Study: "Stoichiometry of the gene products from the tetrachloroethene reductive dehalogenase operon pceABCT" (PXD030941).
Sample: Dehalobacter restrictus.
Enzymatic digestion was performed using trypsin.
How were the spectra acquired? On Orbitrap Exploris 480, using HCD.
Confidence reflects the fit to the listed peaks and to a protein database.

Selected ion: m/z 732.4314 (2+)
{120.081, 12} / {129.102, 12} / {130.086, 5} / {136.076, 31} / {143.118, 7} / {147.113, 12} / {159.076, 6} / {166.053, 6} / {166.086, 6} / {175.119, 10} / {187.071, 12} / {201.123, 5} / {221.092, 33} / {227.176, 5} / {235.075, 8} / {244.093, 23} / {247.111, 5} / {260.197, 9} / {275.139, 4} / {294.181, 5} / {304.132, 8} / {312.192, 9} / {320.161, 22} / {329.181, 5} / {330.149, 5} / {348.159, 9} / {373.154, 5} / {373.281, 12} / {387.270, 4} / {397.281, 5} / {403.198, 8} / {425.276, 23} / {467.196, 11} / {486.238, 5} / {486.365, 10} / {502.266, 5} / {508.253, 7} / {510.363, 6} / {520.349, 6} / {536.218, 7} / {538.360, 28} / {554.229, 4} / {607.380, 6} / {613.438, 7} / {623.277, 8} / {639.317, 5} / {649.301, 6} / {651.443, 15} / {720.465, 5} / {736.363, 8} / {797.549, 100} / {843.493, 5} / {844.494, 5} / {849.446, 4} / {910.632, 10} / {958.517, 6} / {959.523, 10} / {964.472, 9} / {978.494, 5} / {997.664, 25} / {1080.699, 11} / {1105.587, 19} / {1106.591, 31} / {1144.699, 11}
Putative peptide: YGVM(+15.99)SIPTLLLIK
Probability correct: 99%
Mods: oxidation on M4
Calculated monoisotopic mass: 1462.8469 Da
Mass error: +0.9 ppm
Cleavages seen: 9 of 12
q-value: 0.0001
Protein: Thioredoxin (trxA, A0A857DJF5)
Residues: 72-84
Taxon: Dehalobacter restrictus
Neutral mass: 1462.848 Da
Matched peaks: 129.102 y1-H2O; 130.086 y1-NH3; 136.076 Y immonium; 147.113 y1; 201.123 internal SI; 221.092 b2; 227.176 internal LL; 235.075 internal M(+15.99)S; 247.111 internal VM(+15.99); 260.197 y2; 294.181 internal IPT-H2O; 304.132 internal GVM(+15.99); 312.192 internal IPT; 320.161 b3; 330.149 internal M(+15.99)SI-H2O; 348.159 internal M(+15.99)SI; 373.281 y3; 403.198 b4-CH4SO; 425.276 internal IPTL; 467.196 b4; 486.365 y4; 536.218 b5-H2O; 538.360 internal PTLLL; 554.229 b5; 649.301 b6-H2O; 651.443 internal PTLLLI; 797.549 y7; 910.632 y8; 978.494 b9; 997.664 y9; 1080.699 y10-CH4SO; 1144.699 y10
Further peaks fit a co-eluting peptide: EGLKPLGEEYLDILDEGFR/3 at m/z 731.71, with 175.119 y1; 187.071 b2; 508.253 y4; 623.277 y5; 736.363 y6; 849.446 y7; 964.472 y8